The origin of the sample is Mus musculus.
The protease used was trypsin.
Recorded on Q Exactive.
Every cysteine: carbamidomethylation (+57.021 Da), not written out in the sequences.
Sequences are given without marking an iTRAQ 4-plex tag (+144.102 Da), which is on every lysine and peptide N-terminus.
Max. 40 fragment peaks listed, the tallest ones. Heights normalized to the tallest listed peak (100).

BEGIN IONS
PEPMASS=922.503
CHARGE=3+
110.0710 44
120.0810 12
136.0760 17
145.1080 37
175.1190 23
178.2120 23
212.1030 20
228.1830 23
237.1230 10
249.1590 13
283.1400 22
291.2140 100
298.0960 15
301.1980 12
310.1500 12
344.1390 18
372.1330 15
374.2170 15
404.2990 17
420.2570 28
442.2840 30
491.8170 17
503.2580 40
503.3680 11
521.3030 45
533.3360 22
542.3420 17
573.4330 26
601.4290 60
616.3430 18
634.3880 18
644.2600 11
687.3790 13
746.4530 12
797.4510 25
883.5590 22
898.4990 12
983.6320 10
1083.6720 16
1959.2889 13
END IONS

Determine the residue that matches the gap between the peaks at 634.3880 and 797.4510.
For a gap of 163.0630, the match is tyrosine (Y), with residue mass 163.0633.

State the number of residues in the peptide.
Length: 20 residues.

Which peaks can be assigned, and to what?
291.2140 -> y1+, 420.2570 -> y2+, 521.3030 -> y3+, 634.3880 -> y4+, 797.4510 -> y5+, 898.4990 -> y6+, 601.4290 -> b3+, 883.5590 -> b6+, 442.2840 -> b6++, 491.8170 -> b7++, 1083.6720 -> b8+, 542.3420 -> b8++, 533.3360 -> b8-H2O++, 573.4330 -> a3+, 212.1030 -> int. PN, 283.1400 -> int. PGQ, 298.0960 -> int. CH, 372.1330 -> int. PNC, 110.0710 -> H immonium, 136.0760 -> Y immonium, 145.1080 -> cleaved tag

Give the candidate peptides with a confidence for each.
LAKPGQVTPNCHYLTYITEK
Match probability: 0.99

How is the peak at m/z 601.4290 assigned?
Ion b3+ is the peak at m/z 601.4290: the first 3 residues (LAK), charge 1+.

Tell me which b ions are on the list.
b3, b6, b7 and b8.

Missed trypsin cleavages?
It has none.

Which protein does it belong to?
Inactive ribonuclease-like protein 10 (Rnase10, Q9D5A9), residues 174 to 193.